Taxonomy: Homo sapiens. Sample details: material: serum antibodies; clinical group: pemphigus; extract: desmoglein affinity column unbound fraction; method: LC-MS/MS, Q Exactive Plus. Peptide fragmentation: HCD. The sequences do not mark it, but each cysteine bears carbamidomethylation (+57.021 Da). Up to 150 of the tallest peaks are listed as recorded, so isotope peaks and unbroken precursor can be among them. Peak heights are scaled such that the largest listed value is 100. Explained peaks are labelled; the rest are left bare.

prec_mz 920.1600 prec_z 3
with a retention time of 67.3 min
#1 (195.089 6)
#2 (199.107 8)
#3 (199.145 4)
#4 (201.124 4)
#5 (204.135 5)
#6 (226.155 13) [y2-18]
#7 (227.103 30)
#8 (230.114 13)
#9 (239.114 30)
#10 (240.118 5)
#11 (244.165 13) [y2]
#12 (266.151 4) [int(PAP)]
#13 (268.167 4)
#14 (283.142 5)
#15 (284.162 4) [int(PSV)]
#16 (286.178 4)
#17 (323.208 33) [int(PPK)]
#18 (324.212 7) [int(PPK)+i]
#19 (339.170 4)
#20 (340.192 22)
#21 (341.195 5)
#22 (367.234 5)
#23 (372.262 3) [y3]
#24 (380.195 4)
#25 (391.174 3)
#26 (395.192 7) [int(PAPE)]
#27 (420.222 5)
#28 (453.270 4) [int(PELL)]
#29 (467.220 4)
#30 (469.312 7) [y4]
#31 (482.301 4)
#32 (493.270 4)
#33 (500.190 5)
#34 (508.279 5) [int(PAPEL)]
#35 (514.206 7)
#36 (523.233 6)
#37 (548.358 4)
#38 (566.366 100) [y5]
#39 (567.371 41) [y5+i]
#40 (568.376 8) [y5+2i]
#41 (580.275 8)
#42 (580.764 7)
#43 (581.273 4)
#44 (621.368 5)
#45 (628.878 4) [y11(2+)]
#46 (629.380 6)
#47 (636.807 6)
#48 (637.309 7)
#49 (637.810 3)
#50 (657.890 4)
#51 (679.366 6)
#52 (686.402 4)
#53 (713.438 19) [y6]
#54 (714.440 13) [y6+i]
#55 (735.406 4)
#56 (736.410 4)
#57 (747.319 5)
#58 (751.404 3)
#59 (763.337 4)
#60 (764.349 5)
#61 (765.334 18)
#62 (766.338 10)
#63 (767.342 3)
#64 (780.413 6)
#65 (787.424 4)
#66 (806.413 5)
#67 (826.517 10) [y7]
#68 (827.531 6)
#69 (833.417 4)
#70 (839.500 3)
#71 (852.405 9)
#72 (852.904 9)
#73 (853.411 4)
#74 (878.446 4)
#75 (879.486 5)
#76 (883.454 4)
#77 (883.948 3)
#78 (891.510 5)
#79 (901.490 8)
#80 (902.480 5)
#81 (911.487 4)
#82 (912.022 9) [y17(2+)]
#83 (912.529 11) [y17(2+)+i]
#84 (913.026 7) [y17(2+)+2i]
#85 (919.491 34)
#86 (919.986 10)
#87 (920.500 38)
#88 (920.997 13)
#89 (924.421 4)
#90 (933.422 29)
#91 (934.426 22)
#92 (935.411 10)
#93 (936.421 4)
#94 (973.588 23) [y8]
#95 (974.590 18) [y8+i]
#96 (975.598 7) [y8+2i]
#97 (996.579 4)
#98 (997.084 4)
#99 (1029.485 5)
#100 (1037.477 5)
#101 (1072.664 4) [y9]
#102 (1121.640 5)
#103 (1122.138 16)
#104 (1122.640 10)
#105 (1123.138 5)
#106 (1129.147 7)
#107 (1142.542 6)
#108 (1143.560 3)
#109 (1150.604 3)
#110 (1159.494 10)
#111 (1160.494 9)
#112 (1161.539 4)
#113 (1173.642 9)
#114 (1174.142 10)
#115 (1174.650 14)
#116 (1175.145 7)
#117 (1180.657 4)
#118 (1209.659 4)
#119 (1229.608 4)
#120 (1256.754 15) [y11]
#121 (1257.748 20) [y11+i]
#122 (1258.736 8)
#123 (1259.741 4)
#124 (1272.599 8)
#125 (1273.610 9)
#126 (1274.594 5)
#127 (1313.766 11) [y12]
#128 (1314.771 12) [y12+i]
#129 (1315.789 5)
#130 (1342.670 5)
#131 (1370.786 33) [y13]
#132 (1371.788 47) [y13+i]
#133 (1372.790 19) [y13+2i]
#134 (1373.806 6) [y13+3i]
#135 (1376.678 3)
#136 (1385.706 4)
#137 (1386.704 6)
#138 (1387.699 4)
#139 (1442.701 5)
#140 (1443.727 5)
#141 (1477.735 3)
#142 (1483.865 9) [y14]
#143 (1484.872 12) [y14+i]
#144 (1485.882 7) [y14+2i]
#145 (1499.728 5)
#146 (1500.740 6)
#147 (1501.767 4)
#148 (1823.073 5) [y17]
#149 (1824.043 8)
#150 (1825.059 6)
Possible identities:
#1 PPCPRCPAPELLGGPSVFLFPPKPK, very high, 99%
Modifications: only the fixed ones
Formula: C129H200N32O31S2
Calculated mass: 2757.4499 Da
Precursor mass error: +3.0 ppm
Matched intensity: 41%
Cleavages seen: 13 of 24
Observed mass: 2757.458 Da
Residues the ladder does not order: P1-A8, P9-L11, P15-S16, P24-K25